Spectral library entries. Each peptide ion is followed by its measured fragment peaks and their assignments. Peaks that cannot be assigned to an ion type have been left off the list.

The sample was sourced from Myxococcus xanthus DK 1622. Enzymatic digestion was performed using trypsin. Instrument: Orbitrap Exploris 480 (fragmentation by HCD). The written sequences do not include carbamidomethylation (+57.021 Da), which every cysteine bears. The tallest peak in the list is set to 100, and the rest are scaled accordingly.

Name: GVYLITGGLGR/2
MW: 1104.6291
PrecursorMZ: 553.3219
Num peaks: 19
277.155 18 internal-YL
320.161 56 b3+
337.203 1 y7++
345.222 2 y3+
390.240 3 internal-YLI
402.247 8 y4+
405.252 7 a4+
433.245 18 b4+
459.267 37 y5+
466.273 1 y9-H2O++
518.330 3 a5+
544.312 3 precursor-H2O++
546.326 3 b5+
560.315 100 y6+
647.376 2 b6+
655.386 2 y7-H2O+
673.399 89 y7+
786.483 34 y8+
949.548 18 y9+
Confidence: near certain, 99%

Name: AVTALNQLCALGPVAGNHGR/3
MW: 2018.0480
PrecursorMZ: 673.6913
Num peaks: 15
254.149 10 b3-H2O+
325.187 10 b4-H2O+
432.727 11 y9++
611.301 17 y6+
661.336 20 y13++
782.398 11 y15++
807.421 17 y8+
838.933 10 y16++
864.445 31 y9+
916.482 100 y18-NH3++
924.984 10 y18++
925.482 15 y18++ 13C
974.498 16 y19++
977.519 11 y10+
1208.603 13 y12+
Confidence: near certain, 99%

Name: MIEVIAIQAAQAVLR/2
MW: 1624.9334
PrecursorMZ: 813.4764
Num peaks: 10
342.203 20 internal-IEV
374.173 72 b3+
473.245 23 b4+
586.334 16 b5+
728.437 48 y7+
856.494 73 y8+
969.581 53 y9+
1040.621 100 y10+
1153.702 63 y11+
1381.831 21 y13+
Confidence: near certain, 99%